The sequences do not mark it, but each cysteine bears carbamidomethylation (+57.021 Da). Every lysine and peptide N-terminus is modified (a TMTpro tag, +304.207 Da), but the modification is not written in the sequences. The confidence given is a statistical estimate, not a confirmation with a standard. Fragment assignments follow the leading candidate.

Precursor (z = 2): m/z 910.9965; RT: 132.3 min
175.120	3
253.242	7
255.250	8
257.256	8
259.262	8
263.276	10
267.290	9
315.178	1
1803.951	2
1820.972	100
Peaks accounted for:
ion	m/z
y1	175.120
prec	1820.972
Sequences that fit:
* NLDLENLITDSNR	60%
Precursor neutral mass: 1819.978 Da

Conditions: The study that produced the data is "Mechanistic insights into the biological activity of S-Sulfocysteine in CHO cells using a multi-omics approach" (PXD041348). Source organism: Cricetulus griseus. Experimental condition: run type: fraction series; strain: CHO-K1 GS; material: cells; extract: tryptic peptides, high pH reversed-phase fraction; fraction: fraction 2. The proteins underwent trypsin digestion. Acquisition was done on timsTOF Pro.